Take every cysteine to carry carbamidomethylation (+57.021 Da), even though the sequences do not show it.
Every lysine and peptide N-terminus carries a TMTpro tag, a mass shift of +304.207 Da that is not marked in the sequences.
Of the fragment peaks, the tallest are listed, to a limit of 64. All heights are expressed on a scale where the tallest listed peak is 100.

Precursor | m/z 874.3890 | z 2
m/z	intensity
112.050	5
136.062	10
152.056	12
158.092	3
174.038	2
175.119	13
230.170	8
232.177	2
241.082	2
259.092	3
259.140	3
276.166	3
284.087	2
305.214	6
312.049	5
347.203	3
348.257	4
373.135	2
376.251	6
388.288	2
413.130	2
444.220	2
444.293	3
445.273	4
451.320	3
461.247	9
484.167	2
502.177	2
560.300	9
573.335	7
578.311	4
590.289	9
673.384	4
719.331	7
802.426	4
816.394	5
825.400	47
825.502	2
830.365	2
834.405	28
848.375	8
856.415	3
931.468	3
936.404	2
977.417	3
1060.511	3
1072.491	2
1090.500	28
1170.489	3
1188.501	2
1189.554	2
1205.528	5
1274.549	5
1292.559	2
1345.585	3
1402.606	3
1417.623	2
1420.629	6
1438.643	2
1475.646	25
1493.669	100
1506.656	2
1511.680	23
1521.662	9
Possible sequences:
  AS[+79.9663]DLEEEENATR (99%)
Mods: phosphorylation on S2; Chemical formula: C61[13C]7H112N17[15N]2O32P; Theoretical neutral mass: 1746.7634 Da; Explained intensity: 41%; Cleavages seen: 11 of 11; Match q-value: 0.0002; From protein: Zinc finger CCCH domain-containing protein 18 (Zc3h18, Q0P678); Location: 44-55; Precursor neutral mass: 1746.763 Da; Order not fixed by the main ion series: none
Assignments: 175.119 (y1); 276.166 (y2); 347.203 (y3); 461.247 (y4); 590.289 (y5); 719.331 (y6); 848.375 (y7); 977.417 (y8); 1090.500 (y9); 1205.528 (y10); 376.251 (b1); 158.092 (y1-NH3); 259.140 (y2-NH3); 444.220 (y4-NH3); 830.365 (y7-H2O); 1072.491 (y9-H2O); 1188.501 (y10-NH3); 1274.549 (y11-H3PO4); 445.273 (b2-H3PO4); 560.300 (b3-H3PO4); 673.384 (b4-H3PO4); 802.426 (b5-H3PO4); 931.468 (b6-H3PO4); 1060.511 (b7-H3PO4); 1189.554 (b8-H3PO4); 348.257 (a1); 825.400 (precursor-H3PO4++); 373.135 (internal EEN); 502.177 (internal EEEN); 305.214 (tag ion)

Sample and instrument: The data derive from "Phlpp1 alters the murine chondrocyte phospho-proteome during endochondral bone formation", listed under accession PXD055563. Origin (species): Mus musculus. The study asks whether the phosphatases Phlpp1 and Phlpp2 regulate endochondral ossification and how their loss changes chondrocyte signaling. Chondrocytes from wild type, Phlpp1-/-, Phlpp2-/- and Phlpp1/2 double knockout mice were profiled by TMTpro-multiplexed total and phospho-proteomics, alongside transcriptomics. Conditions of this sample: material: chondrocytes; extract: phosphopeptide enriched (Fe-NTA); fraction: 06. Enzyme used for proteolysis: trypsin. Recorded on Orbitrap Fusion Lumos.